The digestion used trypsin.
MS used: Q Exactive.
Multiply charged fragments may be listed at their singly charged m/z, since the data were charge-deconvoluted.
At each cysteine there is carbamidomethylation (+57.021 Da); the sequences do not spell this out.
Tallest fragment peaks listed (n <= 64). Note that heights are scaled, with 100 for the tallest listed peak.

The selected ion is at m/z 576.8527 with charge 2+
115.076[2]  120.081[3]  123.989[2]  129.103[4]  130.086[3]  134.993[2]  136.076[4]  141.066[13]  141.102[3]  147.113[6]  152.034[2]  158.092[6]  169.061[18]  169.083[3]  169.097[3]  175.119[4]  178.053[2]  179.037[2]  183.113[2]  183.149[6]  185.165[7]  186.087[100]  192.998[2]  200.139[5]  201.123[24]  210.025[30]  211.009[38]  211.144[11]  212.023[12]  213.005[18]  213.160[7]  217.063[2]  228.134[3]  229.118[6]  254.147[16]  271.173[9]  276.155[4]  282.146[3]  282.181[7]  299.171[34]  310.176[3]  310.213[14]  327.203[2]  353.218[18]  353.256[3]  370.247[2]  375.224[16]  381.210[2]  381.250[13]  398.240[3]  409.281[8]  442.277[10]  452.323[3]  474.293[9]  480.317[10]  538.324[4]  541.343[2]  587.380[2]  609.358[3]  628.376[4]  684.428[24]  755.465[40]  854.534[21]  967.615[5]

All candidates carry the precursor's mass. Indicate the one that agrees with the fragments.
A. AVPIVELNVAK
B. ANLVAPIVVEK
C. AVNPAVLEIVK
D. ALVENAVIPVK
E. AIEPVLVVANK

(B)
The number of matched b and y ions is 5 for A, 12 for B, 2 for C, 2 for D and 2 for E.

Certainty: 99%
Assignments:
  129.103 y1-H2O
  130.086 y1-NH3
  141.102 internal AP-CO
  147.113 y1
  158.092 a2
  169.061 b2-NH3
  169.097 internal AP
  183.149 internal PI-CO
  185.165 internal LV-CO
  186.087 b2
  200.139 internal NL-CO
  201.123 internal VE-CO
  211.144 internal PI
  213.160 internal LV
  228.134 internal NL
  229.118 internal VE
  271.173 a3
  276.155 y2
  282.146 b3-NH3
  282.181 internal API
  299.171 b3
  310.213 internal PIV
  327.203 internal NLV
  370.247 a4
  375.224 y3
  381.210 b4-NH3
  381.250 internal LVAP
  398.240 b4
  409.281 internal PIVV
  474.293 y4
  538.324 internal PIVVE
  587.380 y5
  684.428 y6
  755.465 y7
  854.534 y8
  967.615 y9